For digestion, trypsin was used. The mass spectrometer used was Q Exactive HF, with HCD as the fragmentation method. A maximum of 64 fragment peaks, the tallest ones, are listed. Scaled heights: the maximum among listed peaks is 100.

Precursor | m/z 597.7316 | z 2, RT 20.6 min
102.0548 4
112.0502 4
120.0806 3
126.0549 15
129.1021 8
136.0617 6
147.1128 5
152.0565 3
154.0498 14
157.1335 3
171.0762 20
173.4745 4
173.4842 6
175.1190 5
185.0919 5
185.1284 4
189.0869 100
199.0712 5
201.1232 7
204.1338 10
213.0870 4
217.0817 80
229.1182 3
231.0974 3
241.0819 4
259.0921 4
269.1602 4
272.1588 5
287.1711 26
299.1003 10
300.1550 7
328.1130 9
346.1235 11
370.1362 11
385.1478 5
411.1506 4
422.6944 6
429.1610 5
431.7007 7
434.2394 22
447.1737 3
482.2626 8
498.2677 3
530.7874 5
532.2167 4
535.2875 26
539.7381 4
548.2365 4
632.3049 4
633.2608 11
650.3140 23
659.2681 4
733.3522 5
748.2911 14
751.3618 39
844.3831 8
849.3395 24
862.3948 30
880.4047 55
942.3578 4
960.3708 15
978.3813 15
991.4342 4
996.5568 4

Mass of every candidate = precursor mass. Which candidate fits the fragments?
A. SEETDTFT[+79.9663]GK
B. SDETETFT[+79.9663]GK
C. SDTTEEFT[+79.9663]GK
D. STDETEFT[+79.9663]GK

A, namely SEETDTFT[+79.9663]GK.

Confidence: almost certain, 99%
Fragment assignments: 189.09 (a2), 217.08 (b2), 880.40 (y8-98), 751.36 (y7-98), 287.17 (y3-98), 535.29 (y5-98), 849.34 (y7), 650.31 (y6-98), 434.24 (y4-98), 978.38 (y8), 960.37 (y8-18), 748.29 (y6), 346.12 (b3), 633.26 (y5), 204.13 (y2), 328.11 (b3-18), 129.10 (y1-18), 147.11 (y1), 429.16 (b4-18), 385.15 (y3), 199.07 (b2-18), 532.22 (y4), 213.09 (int(ET-18)), 102.05 (imm(E)), 259.09 (int(EE)), 241.08 (int(EE-18)), 120.08 (imm(F)), 231.10 (int(ET)), 447.17 (b4)